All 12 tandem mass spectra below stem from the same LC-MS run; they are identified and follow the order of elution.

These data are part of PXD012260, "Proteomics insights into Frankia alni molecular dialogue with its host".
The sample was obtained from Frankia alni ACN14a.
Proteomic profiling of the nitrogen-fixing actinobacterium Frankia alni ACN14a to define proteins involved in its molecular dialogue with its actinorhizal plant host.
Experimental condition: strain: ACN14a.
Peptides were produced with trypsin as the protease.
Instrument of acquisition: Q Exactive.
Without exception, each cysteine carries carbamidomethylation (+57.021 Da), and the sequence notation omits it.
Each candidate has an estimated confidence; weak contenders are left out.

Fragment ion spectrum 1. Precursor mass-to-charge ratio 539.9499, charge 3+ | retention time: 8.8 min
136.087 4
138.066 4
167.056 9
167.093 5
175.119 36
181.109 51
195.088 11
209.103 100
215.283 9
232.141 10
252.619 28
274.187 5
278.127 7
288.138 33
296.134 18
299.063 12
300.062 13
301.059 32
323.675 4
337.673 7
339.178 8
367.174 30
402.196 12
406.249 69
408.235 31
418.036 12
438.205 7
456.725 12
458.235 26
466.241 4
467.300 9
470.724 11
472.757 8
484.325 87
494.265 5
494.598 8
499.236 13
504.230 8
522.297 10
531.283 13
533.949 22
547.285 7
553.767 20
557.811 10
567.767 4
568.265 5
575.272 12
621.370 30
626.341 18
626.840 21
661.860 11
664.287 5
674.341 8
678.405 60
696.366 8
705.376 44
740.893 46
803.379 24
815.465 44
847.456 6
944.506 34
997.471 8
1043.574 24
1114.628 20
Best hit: HASAHAVEHGHPIVR, 0.99
Peak labels:
136.087 4 ?
138.066 4 ?
167.056 9 ?
167.093 5 internal HG-CO
175.119 36 y1
181.109 51 a2
195.088 11 internal HG
209.103 100 b2
215.283 9 ?
232.141 10 ?
252.619 28 b5++
274.187 5 y2
278.127 7 b3-H2O
288.138 33 b6++
296.134 18 b3
299.063 12 ?
300.062 13 ?
301.059 32 ?
323.675 4 ?
337.673 7 b7++
339.178 8 a4
367.174 30 b4
402.196 12 b8++
406.249 69 ?
408.235 31 y7++
418.036 12 ?
438.205 7 ?
456.725 12 ?
458.235 26 ?
466.241 4 ?
467.300 9 y4-NH3
470.724 11 b9++
472.757 8 y8++
484.325 87 y4
494.265 5 y14+++
494.598 8 ?
499.236 13 b10++
504.230 8 b5
522.297 10 y9++
531.283 13 ?
533.949 22 p-H2O+++
547.285 7 ?
553.767 20 ?
557.811 10 y10++
567.767 4 b11++
568.265 5 b11++ M+1
575.272 12 b6
621.370 30 ?
626.341 18 y11++
626.840 21 y11++ M+1
661.860 11 y12++
664.287 5 ?
674.341 8 b7
678.405 60 y6
696.366 8 y13-H2O++
705.376 44 y13++
740.893 46 y14++
803.379 24 b8
815.465 44 y7
847.456 6 ?
944.506 34 y8
997.471 8 b10
1043.574 24 y9
1114.628 20 y10

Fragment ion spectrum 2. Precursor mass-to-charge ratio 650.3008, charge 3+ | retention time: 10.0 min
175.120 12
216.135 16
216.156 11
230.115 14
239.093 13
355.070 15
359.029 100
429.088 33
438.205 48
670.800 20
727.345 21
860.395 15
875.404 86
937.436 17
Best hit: TQEHLAEQHPSHEYSR, 0.90
Peak labels:
175.120 12 y1
216.135 16 ?
216.156 11 ?
230.115 14 b2
239.093 13 ?
355.070 15 ?
359.029 100 ?
429.088 33 ?
438.205 48 y7++
670.800 20 y11++
727.345 21 y12++
860.395 15 y14++
875.404 86 y7
937.436 17 b8

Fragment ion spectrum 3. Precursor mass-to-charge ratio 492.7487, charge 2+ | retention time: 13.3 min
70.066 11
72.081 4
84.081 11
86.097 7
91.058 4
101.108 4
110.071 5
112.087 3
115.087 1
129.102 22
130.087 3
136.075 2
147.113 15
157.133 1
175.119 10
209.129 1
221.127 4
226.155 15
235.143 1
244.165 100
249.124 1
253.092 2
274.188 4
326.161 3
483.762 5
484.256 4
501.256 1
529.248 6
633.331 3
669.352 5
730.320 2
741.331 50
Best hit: WRGEPDPK, 0.90
Peak labels:
70.066 11 immonium P
72.081 4 ?
84.081 11 immonium K-NH3
86.097 7 ?
91.058 4 ?
101.108 4 immonium K
110.071 5 ?
112.087 3 immonium R-NH3
115.087 1 ?
129.102 22 y1-H2O
130.087 3 y1-NH3
136.075 2 ?
147.113 15 y1
157.133 1 ?
175.119 10 ?
209.129 1 ?
221.127 4 ?
226.155 15 y2-H2O
235.143 1 ?
244.165 100 y2
249.124 1 ?
253.092 2 ?
274.188 4 ?
326.161 3 b2-NH3
483.762 5 ?
484.256 4 ?
501.256 1 a4
529.248 6 b4
633.331 3 ?
669.352 5 ?
730.320 2 ?
741.331 50 b6

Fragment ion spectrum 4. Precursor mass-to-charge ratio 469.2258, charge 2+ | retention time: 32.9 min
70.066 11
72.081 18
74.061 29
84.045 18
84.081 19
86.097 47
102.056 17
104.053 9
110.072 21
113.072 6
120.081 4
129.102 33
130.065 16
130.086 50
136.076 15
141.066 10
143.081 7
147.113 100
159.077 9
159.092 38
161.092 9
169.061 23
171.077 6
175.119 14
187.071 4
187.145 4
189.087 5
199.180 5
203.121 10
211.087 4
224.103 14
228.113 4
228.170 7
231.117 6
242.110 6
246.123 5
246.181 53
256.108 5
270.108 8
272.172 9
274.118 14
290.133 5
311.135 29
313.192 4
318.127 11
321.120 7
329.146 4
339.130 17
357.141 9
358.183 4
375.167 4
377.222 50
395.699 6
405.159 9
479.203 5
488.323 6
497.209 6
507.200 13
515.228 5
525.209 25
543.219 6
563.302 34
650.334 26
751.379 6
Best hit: EGTSWMVK, 0.99
Peak labels:
70.066 11 ?
72.081 18 immonium V
74.061 29 immonium T
84.045 18 immonium E-H2O
84.081 19 immonium K-NH3
86.097 47 ?
102.056 17 a1
104.053 9 immonium M
110.072 21 ?
113.072 6 ?
120.081 4 ?
129.102 33 y1-H2O
130.065 16 ?
130.086 50 y1-NH3
136.076 15 ?
141.066 10 ?
143.081 7 ?
147.113 100 y1
159.077 9 a2
159.092 38 immonium W
161.092 9 internal TS-CO
169.061 23 b2-H2O
171.077 6 internal TS-H2O
175.119 14 ?
187.071 4 b2
187.145 4 ?
189.087 5 internal TS
199.180 5 ?
203.121 10 internal MV-CO
211.087 4 ?
224.103 14 ?
228.113 4 ?
228.170 7 y2-H2O
231.117 6 internal MV
242.110 6 ?
246.123 5 internal SW-CO
246.181 53 y2
256.108 5 internal SW-H2O
270.108 8 b3-H2O
272.172 9 ?
274.118 14 internal SW
290.133 5 internal WM-CO
311.135 29 ?
313.192 4 ?
318.127 11 internal WM
321.120 7 ?
329.146 4 ?
339.130 17 ?
357.141 9 b4-H2O
358.183 4 ?
375.167 4 internal TSW
377.222 50 y3
395.699 6 y7-H2O++
405.159 9 internal SWM
479.203 5 ?
488.323 6 ?
497.209 6 ?
507.200 13 ?
515.228 5 ?
525.209 25 ?
543.219 6 b5-H2O
563.302 34 y4
650.334 26 y5
751.379 6 y6

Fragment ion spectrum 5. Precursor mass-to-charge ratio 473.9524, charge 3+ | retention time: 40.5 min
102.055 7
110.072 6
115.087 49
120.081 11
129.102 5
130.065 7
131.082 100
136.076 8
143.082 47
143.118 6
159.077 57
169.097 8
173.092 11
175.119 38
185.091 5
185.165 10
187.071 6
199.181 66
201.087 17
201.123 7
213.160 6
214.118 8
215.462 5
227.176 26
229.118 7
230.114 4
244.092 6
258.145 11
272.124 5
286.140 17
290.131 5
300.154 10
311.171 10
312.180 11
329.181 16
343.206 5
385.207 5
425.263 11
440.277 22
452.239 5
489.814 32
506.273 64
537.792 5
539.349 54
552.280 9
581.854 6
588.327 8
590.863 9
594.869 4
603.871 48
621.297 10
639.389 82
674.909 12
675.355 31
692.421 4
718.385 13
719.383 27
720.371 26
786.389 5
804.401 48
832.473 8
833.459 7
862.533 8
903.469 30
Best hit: AAAEVVGLLRPARP, 0.99
Peak labels:
102.055 7 immonium E
110.072 6 ?
115.087 49 a2
120.081 11 ?
129.102 5 ?
130.065 7 ?
131.082 100 ?
136.076 8 ?
143.082 47 b2
143.118 6 ?
159.077 57 ?
169.097 8 ?
173.092 11 ?
175.119 38 ?
185.091 5 ?
185.165 10 ?
187.071 6 ?
199.181 66 ?
201.087 17 ?
201.123 7 ?
213.160 6 ?
214.118 8 b3
215.462 5 ?
227.176 26 ?
229.118 7 ?
230.114 4 ?
244.092 6 ?
258.145 11 ?
272.124 5 internal AAE
286.140 17 ?
290.131 5 ?
300.154 10 internal AEV
311.171 10 ?
312.180 11 ?
329.181 16 ?
343.206 5 y3
385.207 5 internal EVVG
425.263 11 ?
440.277 22 y8++
452.239 5 ?
489.814 32 y9++
506.273 64 ?
537.792 5 ?
539.349 54 y10++
552.280 9 ?
581.854 6 ?
588.327 8 ?
590.863 9 ?
594.869 4 y11-H2O++
603.871 48 y11++
621.297 10 ?
639.389 82 y12++
674.909 12 y13++
675.355 31 ?
692.421 4 y6-NH3
718.385 13 ?
719.383 27 ?
720.371 26 ?
786.389 5 ?
804.401 48 ?
832.473 8 ?
833.459 7 ?
862.533 8 y8-NH3
903.469 30 ?
Likely co-fragmented peptide: SAANGLVESYLHR, 3+, precursor 472.91. Ions: b2 159.077, y1 175.119, b3 230.114, y2 312.180, y3 425.263, y4 588.327, y5 675.355, y6 804.401, y7 903.469

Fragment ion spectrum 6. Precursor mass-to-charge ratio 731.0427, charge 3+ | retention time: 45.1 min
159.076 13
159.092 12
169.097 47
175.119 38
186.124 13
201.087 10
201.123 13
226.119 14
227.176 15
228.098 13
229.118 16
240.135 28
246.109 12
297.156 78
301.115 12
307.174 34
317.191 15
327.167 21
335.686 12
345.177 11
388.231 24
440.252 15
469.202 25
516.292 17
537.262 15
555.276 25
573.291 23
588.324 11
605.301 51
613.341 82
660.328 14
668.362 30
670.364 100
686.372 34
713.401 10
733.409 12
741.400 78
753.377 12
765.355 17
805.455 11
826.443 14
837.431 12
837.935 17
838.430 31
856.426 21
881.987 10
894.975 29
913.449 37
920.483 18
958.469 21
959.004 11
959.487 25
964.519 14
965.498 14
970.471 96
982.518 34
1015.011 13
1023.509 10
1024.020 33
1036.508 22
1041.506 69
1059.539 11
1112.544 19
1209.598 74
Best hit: TGSVLDLPAQPAAGGDAGPGAAAAR, 0.99
Peak labels:
159.076 13 b2
159.092 12 ?
169.097 47 internal PA
175.119 38 y1
186.124 13 ?
201.087 10 ?
201.123 13 internal LD-CO
226.119 14 internal QP
227.176 15 ?
228.098 13 b3-H2O
229.118 16 internal LD
240.135 28 internal PAA
246.109 12 b3
297.156 78 internal PAQ
301.115 12 internal AGGD
307.174 34 y7++
317.191 15 y3
327.167 21 b4-H2O
335.686 12 y8++
345.177 11 b4
388.231 24 y4
440.252 15 b5-H2O
469.202 25 internal PAAGGD
516.292 17 y6
537.262 15 ?
555.276 25 b6-H2O
573.291 23 b6
588.324 11 ?
605.301 51 y15++
613.341 82 y7
660.328 14 y16-H2O++
668.362 30 b7-H2O
670.364 100 y8
686.372 34 b7
713.401 10 ?
733.409 12 ?
741.400 78 y9
753.377 12 y18++
765.355 17 ?
805.455 11 ?
826.443 14 ?
837.431 12 ?
837.935 17 ?
838.430 31 ?
856.426 21 y10
881.987 10 ?
894.975 29 ?
913.449 37 y11
920.483 18 ?
958.469 21 ?
959.004 11 ?
959.487 25 ?
964.519 14 b10-H2O
965.498 14 b10-NH3
970.471 96 y12
982.518 34 b10
1015.011 13 ?
1023.509 10 ?
1024.020 33 ?
1036.508 22 ?
1041.506 69 y13
1059.539 11 ?
1112.544 19 y14
1209.598 74 y15

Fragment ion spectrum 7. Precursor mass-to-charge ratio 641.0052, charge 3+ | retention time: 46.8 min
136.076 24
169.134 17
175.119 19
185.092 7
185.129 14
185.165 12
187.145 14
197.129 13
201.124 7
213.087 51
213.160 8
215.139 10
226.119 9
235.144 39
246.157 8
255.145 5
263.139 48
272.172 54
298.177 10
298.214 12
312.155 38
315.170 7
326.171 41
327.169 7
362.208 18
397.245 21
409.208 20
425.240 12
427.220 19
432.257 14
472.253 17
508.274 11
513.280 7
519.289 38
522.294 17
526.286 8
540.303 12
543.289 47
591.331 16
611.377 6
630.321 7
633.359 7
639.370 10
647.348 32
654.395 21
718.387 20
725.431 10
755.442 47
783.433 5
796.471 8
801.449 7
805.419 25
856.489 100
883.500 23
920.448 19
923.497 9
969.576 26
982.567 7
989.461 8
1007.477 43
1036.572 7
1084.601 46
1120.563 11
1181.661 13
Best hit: VYVLTGPALSDSAQSSVAR, 0.99
Peak labels:
136.076 24 immonium Y
169.134 17 ?
175.119 19 y1
185.092 7 ?
185.129 14 ?
185.165 12 ?
187.145 14 ?
197.129 13 ?
201.124 7 ?
213.087 51 ?
213.160 8 ?
215.139 10 ?
226.119 9 internal GPA
235.144 39 a2
246.157 8 y2
255.145 5 ?
263.139 48 b2
272.172 54 ?
298.177 10 ?
298.214 12 ?
312.155 38 ?
315.170 7 y6-H2O++
326.171 41 ?
327.169 7 internal TGPA
362.208 18 b3
397.245 21 ?
409.208 20 ?
425.240 12 ?
427.220 19 ?
432.257 14 y4
472.253 17 ?
508.274 11 ?
513.280 7 ?
519.289 38 y5
522.294 17 ?
526.286 8 ?
540.303 12 ?
543.289 47 ?
591.331 16 ?
611.377 6 ?
630.321 7 y6-NH3
633.359 7 b6
639.370 10 ?
647.348 32 y6
654.395 21 ?
718.387 20 y7
725.431 10 ?
755.442 47 ?
783.433 5 ?
796.471 8 ?
801.449 7 b8
805.419 25 y8
856.489 100 ?
883.500 23 ?
920.448 19 y9
923.497 9 ?
969.576 26 ?
982.567 7 ?
989.461 8 y10-H2O
1007.477 43 y10
1036.572 7 ?
1084.601 46 ?
1120.563 11 y11
1181.661 13 ?
Likely co-fragmented peptide: VPDITIVAAEPR, 2+, precursor 640.86. Ions: b2 197.129, y2 272.172, b3 312.155, b4 425.240, y4 472.253, b5 526.286, y5 543.289, b6 639.370, y7 755.442, y8 856.489, y9 969.576, y10 1084.601, y11 1181.661

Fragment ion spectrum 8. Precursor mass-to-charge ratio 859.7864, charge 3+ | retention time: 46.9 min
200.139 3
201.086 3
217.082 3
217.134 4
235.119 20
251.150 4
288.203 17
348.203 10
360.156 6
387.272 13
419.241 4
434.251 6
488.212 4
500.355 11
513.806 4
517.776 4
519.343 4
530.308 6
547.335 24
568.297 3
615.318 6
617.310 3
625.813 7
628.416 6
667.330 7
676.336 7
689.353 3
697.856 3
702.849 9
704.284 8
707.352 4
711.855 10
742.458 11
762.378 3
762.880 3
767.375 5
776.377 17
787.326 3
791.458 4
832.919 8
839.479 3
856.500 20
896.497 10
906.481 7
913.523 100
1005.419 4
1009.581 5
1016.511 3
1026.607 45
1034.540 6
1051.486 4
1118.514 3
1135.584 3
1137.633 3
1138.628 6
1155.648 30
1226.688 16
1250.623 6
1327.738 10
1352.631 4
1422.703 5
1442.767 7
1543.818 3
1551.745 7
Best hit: KAPHLPFDQTDTAELGNNQLVIR, 0.99
Peak labels:
200.139 3 b2
201.086 3 internal AE
217.082 3 internal TD
217.134 4 ?
235.119 20 internal PH
251.150 4 internal HL
288.203 17 y2
348.203 10 internal PHL
360.156 6 internal PFD
387.272 13 y3
419.241 4 internal APHL
434.251 6 b4
488.212 4 internal PFDQ
500.355 11 y4
513.806 4 y9++
517.776 4 b9++
519.343 4 a5
530.308 6 b5-NH3
547.335 24 b5
568.297 3 b10++
615.318 6 ?
617.310 3 ?
625.813 7 b11++
628.416 6 y5
667.330 7 b12-H2O++
676.336 7 b12++
689.353 3 ?
697.856 3 ?
702.849 9 b13-H2O++
704.284 8 ?
707.352 4 internal PHLPFD
711.855 10 b13++
742.458 11 y6
762.378 3 ?
762.880 3 ?
767.375 5 b14-H2O++
776.377 17 b14++
787.326 3 ?
791.458 4 b7
832.919 8 b15++
839.479 3 y7-NH3
856.500 20 y7
896.497 10 y8-NH3
906.481 7 b8
913.523 100 y8
1005.419 4 ?
1009.581 5 y9-NH3
1016.511 3 ?
1026.607 45 y9
1034.540 6 b9
1051.486 4 ?
1118.514 3 ?
1135.584 3 b10
1137.633 3 y10-H2O
1138.628 6 y10-NH3
1155.648 30 y10
1226.688 16 y11
1250.623 6 b11
1327.738 10 y12
1352.631 4 ?
1422.703 5 b13
1442.767 7 y13
1543.818 3 y14
1551.745 7 b14

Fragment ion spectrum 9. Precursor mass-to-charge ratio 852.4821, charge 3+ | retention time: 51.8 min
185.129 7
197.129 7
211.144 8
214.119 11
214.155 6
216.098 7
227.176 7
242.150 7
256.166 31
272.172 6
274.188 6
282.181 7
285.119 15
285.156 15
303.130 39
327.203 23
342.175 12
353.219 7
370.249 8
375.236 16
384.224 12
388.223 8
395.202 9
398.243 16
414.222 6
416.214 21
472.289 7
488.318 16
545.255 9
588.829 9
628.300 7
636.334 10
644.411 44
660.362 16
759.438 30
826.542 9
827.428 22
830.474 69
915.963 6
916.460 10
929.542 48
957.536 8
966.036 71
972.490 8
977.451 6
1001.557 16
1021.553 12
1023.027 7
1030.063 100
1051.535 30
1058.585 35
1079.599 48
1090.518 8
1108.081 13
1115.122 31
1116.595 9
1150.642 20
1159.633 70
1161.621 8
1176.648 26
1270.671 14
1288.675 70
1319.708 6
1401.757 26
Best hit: AALAAVGAPATWVLANHDVVRPVTR, 0.90
Peak labels:
185.129 7 ?
197.129 7 ?
211.144 8 ?
214.119 11 ?
214.155 6 ?
216.098 7 ?
227.176 7 ?
242.150 7 internal AAV
256.166 31 b3
272.172 6 ?
274.188 6 ?
282.181 7 ?
285.119 15 ?
285.156 15 ?
303.130 39 ?
327.203 23 b4
342.175 12 ?
353.219 7 ?
370.249 8 ?
375.236 16 y3
384.224 12 ?
388.223 8 ?
395.202 9 ?
398.243 16 b5
414.222 6 ?
416.214 21 ?
472.289 7 y4
488.318 16 ?
545.255 9 ?
588.829 9 ?
628.300 7 ?
636.334 10 ?
644.411 44 ?
660.362 16 ?
759.438 30 ?
826.542 9 ?
827.428 22 ?
830.474 69 ?
915.963 6 ?
916.460 10 ?
929.542 48 ?
957.536 8 y17-NH3++
966.036 71 y17++
972.490 8 ?
977.451 6 ?
1001.557 16 y18++
1021.553 12 y19-NH3++
1023.027 7 ?
1030.063 100 y19++
1051.535 30 ?
1058.585 35 ?
1079.599 48 y20++
1090.518 8 ?
1108.081 13 ?
1115.122 31 y21++
1116.595 9 ?
1150.642 20 y22++
1159.633 70 ?
1161.621 8 ?
1176.648 26 ?
1270.671 14 ?
1288.675 70 ?
1319.708 6 ?
1401.757 26 ?

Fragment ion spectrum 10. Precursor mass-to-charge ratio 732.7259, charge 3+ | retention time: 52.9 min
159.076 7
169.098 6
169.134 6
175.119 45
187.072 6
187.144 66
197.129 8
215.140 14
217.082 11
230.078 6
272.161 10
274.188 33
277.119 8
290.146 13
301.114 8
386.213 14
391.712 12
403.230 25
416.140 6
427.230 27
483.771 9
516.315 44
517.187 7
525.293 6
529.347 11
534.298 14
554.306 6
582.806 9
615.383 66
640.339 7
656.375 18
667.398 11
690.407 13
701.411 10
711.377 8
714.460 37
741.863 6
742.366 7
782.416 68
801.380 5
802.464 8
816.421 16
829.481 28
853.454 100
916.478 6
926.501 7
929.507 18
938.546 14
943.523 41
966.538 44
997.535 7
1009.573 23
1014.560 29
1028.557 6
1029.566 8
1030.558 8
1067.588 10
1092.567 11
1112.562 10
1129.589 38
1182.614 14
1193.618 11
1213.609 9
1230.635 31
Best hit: AASRPALDALTDANDVVILDR, 0.99
Peak labels:
159.076 7 ?
169.098 6 internal PA
169.134 6 ?
175.119 45 y1
187.072 6 internal DA
187.144 66 internal LT-CO
197.129 8 internal LT-H2O
215.140 14 internal LT
217.082 11 internal TD
230.078 6 internal ND
272.161 10 ?
274.188 33 ?
277.119 8 ?
290.146 13 y2
301.114 8 internal DAN
386.213 14 b4
391.712 12 b8++
403.230 25 y3
416.140 6 internal DAND
427.230 27 b9++
483.771 9 b10++
516.315 44 y4
517.187 7 ?
525.293 6 b11-H2O++
529.347 11 ?
534.298 14 b11++
554.306 6 b6
582.806 9 b12-H2O++
615.383 66 y5
640.339 7 ?
656.375 18 ?
667.398 11 ?
690.407 13 ?
701.411 10 ?
711.377 8 ?
714.460 37 ?
741.863 6 b15++
742.366 7 b15++ M+1
782.416 68 b8
801.380 5 ?
802.464 8 ?
816.421 16 ?
829.481 28 y7
853.454 100 b9
916.478 6 ?
926.501 7 y8-NH3
929.507 18 ?
938.546 14 a10
943.523 41 y8
966.538 44 b10
997.535 7 y9-NH3
1009.573 23 ?
1014.560 29 y9
1028.557 6 ?
1029.566 8 ?
1030.558 8 ?
1067.588 10 b11
1092.567 11 ?
1112.562 10 y10-NH3
1129.589 38 y10
1182.614 14 b12
1193.618 11 ?
1213.609 9 y11-NH3
1230.635 31 y11
Likely co-fragmented peptide: SAITYIDGDAGILR, 2+, precursor 732.89. Ions: b2 159.076, b3 272.161, y5 529.347, y8 816.421, y9 929.507, y10 1092.567, y11 1193.618

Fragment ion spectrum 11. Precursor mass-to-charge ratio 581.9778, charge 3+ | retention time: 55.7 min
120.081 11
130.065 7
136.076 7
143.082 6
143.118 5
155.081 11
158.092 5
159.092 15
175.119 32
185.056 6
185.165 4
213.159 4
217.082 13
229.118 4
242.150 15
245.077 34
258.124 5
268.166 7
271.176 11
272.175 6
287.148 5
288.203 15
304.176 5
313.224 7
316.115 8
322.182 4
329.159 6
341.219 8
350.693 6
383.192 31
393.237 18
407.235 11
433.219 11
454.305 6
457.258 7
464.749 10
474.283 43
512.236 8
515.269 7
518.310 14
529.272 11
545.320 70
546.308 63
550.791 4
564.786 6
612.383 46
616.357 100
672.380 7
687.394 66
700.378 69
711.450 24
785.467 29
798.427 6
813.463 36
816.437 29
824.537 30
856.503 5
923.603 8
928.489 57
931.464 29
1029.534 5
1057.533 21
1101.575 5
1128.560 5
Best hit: FRELPGLDEAAAWLR, 0.99
Peak labels:
120.081 11 immonium F
130.065 7 ?
136.076 7 ?
143.082 6 internal AA
143.118 5 ?
155.081 11 internal PG
158.092 5 y1-NH3
159.092 15 immonium W
175.119 32 y1
185.056 6 ?
185.165 4 ?
213.159 4 ?
217.082 13 internal DE-CO
229.118 4 internal LD
242.150 15 ?
245.077 34 internal DE
258.124 5 internal AW
268.166 7 internal LPG
271.176 11 y2-NH3
272.175 6 ?
287.148 5 b2-NH3
288.203 15 y2
304.176 5 b2
313.224 7 ?
316.115 8 internal DEA
322.182 4 b5++
329.159 6 internal AAW
341.219 8 ?
350.693 6 b6++
383.192 31 internal PGLD
393.237 18 ?
407.235 11 b7++
433.219 11 b3
454.305 6 ?
457.258 7 y3-NH3
464.749 10 b8++
474.283 43 y3
512.236 8 internal PGLDE
515.269 7 ?
518.310 14 a4
529.272 11 b9++
545.320 70 y4
546.308 63 b4
550.791 4 ?
564.786 6 b10++
612.383 46 ?
616.357 100 y5
672.380 7 a6
687.394 66 y6
700.378 69 b6
711.450 24 ?
785.467 29 a7
798.427 6 y7-H2O
813.463 36 b7
816.437 29 y7
824.537 30 ?
856.503 5 ?
923.603 8 ?
928.489 57 b8
931.464 29 y8
1029.534 5 a9
1057.533 21 b9
1101.575 5 y10
1128.560 5 b10
Likely co-fragmented peptide: AGLVLVPINIR, 2+, precursor 582.88. Ions: b3 242.150, b4 341.219, b5 454.305, y5 612.383, y6 711.450, y7 824.537, y8 923.603

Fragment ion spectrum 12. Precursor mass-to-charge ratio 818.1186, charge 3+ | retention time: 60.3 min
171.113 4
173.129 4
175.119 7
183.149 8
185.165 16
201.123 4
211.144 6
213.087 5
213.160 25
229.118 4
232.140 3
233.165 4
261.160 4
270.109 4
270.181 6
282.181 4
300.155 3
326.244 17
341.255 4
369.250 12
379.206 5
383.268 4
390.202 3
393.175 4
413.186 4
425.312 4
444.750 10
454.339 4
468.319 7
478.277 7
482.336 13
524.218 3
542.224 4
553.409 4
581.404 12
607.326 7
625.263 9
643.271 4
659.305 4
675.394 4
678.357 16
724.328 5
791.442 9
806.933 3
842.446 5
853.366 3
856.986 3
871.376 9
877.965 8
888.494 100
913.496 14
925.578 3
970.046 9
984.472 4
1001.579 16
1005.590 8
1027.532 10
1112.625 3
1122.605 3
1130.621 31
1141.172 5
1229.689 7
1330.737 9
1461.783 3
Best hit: LVLVGVPDPTMTVELPLAEVFGR, 0.99
Peak labels:
171.113 4 ?
173.129 4 internal TV-CO
175.119 7 y1
183.149 8 internal LP-CO
185.165 16 a2
201.123 4 internal TV
211.144 6 internal LP
213.087 5 internal PD
213.160 25 b2
229.118 4 internal VE
232.140 3 y2
233.165 4 ?
261.160 4 ?
270.109 4 ?
270.181 6 internal LVG
282.181 4 internal PLA
300.155 3 internal AEV
326.244 17 b3
341.255 4 ?
369.250 12 internal VLVG
379.206 5 y3
383.268 4 ?
390.202 3 ?
393.175 4 ?
413.186 4 ?
425.312 4 b4
444.750 10 y8++
454.339 4 a5
468.319 7 ?
478.277 7 y4
482.336 13 b5
524.218 3 ?
542.224 4 internal PDPTM
553.409 4 a6
581.404 12 b6
607.326 7 y5
625.263 9 ?
643.271 4 ?
659.305 4 internal PTMTVE
675.394 4 ?
678.357 16 y6
724.328 5 ?
791.442 9 y7
806.933 3 ?
842.446 5 ?
853.366 3 ?
856.986 3 ?
871.376 9 ?
877.965 8 ?
888.494 100 y8
913.496 14 ?
925.578 3 ?
970.046 9 ?
984.472 4 ?
1001.579 16 y9
1005.590 8 ?
1027.532 10 ?
1112.625 3 ?
1122.605 3 ?
1130.621 31 y10
1141.172 5 ?
1229.689 7 y11
1330.737 9 y12
1461.783 3 y13